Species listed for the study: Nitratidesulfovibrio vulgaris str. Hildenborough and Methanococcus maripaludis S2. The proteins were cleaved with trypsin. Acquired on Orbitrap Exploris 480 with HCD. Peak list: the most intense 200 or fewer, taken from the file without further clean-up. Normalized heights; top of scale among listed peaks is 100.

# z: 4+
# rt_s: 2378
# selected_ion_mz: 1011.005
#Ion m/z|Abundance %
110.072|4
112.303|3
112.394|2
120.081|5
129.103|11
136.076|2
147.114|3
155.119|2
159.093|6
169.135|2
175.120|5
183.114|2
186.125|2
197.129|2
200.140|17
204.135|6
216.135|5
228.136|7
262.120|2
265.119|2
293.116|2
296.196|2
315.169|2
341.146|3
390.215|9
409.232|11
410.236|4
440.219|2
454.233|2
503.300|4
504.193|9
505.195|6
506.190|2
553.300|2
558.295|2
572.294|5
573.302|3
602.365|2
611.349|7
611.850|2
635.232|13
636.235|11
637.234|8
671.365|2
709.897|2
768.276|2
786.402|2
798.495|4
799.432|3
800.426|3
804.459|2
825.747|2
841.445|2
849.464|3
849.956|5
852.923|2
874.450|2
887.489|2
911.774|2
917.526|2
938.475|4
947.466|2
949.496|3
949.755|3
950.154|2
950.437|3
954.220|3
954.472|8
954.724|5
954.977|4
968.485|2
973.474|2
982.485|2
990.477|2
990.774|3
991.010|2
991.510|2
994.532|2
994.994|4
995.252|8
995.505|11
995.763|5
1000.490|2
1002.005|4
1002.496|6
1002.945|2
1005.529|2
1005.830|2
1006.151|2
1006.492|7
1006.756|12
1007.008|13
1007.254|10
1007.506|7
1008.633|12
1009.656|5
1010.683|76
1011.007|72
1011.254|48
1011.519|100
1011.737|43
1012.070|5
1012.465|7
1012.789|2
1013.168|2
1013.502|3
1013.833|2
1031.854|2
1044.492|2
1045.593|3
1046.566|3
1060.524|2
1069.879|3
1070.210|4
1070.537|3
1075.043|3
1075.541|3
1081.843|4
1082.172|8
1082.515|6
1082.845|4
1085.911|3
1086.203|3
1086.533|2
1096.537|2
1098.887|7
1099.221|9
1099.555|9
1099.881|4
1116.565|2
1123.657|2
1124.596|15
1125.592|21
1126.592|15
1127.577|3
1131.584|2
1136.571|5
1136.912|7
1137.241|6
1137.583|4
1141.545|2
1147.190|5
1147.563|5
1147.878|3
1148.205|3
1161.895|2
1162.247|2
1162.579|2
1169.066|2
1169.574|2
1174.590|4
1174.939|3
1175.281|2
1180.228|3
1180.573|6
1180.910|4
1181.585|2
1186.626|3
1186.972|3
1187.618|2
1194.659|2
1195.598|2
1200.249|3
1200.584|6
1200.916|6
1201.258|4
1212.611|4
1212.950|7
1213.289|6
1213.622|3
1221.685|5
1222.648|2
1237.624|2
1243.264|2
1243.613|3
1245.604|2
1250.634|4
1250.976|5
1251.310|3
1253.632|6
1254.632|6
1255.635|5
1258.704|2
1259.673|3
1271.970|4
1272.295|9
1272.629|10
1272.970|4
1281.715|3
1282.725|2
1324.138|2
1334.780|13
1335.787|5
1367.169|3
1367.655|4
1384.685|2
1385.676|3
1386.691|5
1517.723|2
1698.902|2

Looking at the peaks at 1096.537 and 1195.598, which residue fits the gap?
The gap is 99.061, which matches valine (V), residue mass 99.068.

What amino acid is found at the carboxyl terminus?
Lysine [K].

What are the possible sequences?
NISKDEVYFVLSGDHSTPIEEM[Oxidation]DHSADPLPVVLWGK
Estimated confidence: 0.99

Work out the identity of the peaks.
imm H 110.07, imm F 120.08, y1-H2O 129.10, imm Y 136.08, y1 147.11, imm W 159.09, y2-H2O 186.13, a2 200.14, y2 204.14, b2 228.14, internal PVV 296.20, b3 315.17, y3 390.22, y4 503.30, b5 558.30, y5 602.37, y13++ 709.90, b7 786.40, y7 798.50, b15++ 852.92, y25+++ 911.77, b25+++ 949.76, y34++++ 954.22, y34++++ M+1 954.47, y34++++ M+2 954.72, y34++++ M+3 954.98, y27+++ 982.49, b18++ 995.51, p-H2O++++ 1006.49, p-NH3++++ 1006.76, p-NH3++++ M+1 1007.01, p-NH3++++ M+2 1007.25, p-NH3++++ M+3 1007.51, y9 1008.63, p++++ 1011.01, p++++ M+1 1011.25, y19++ 1075.04, y19++ M+1 1075.54, b29+++ 1081.84, b29+++ M+1 1082.17, b29+++ M+2 1082.52, b29+++ M+3 1082.85, b9 1096.54, b20++ 1116.57, y10 1123.66, b31+++ 1147.19, y31+++ 1161.90, y21++ 1169.07, y21++ M+1 1169.57, b32+++ 1180.23, b10 1195.60, y32+++ 1200.25, y32+++ M+1 1200.58, y32+++ M+2 1200.92, y32+++ M+3 1201.26, y22++ 1237.62, b22-H2O++ 1245.60, y34+++ 1271.97, y34+++ M+1 1272.30, y34+++ M+2 1272.63, y34+++ M+3 1272.97, y12 1281.72, y12 M+1 1282.73, y25++ 1367.17
Probably co-isolated: PVAALIREEIEIPENVNVEINGSTVVVK/3 at m/z 1011.23, with b2 197.13, y10 1045.59, b11 1221.69, y12 1258.70, b12 1334.78